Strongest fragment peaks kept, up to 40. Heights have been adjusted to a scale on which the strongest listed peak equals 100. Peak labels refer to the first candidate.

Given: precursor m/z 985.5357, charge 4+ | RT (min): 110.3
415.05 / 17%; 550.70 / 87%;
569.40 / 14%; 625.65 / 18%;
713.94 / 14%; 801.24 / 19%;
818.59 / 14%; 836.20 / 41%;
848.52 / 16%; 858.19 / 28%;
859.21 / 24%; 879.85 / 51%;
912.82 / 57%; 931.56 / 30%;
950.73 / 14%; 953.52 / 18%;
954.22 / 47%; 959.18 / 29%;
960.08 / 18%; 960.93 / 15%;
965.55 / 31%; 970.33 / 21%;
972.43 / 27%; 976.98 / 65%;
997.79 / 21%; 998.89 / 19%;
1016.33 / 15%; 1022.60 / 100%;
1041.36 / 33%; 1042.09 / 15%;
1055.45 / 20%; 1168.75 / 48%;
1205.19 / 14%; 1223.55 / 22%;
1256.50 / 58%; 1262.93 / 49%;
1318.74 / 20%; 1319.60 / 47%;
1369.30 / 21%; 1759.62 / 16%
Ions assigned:
b9(2+): 625.65
y6: 801.24
b13(2+): 848.52
y7: 858.19
b14(2+): 912.82
y8: 959.18
y8+i: 960.08
b16(2+): 997.79
b17(2+): 1055.45
b22(2+): 1318.74
Match: [+229.1629]-RIQSIPLVIGQFLEAVDQNTAIVGSTTGSNYYVR
Reliability: 0.90
Modifications: a TMT 6/10/11-plex tag on the N-terminus | Monoisotopic mass: 3938.1105 Da | Intensity explained: 20% | Bond coverage: 9 of 33 | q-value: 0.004 | Protein match: 26S proteasome regulatory subunit 6B (Psmc4, P54775) | Location: 81-114 | Taxon: Mus musculus | Order not fixed by the main ion series: R1-I9, G10-L13, A15-V16, Q18-I22, V23-T26, S29-R34

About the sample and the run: Material from Mus musculus was analysed. Digestion protease: trypsin. Fragmented using CID. Fragment masses are of low resolution, good to about 0.5 m/z.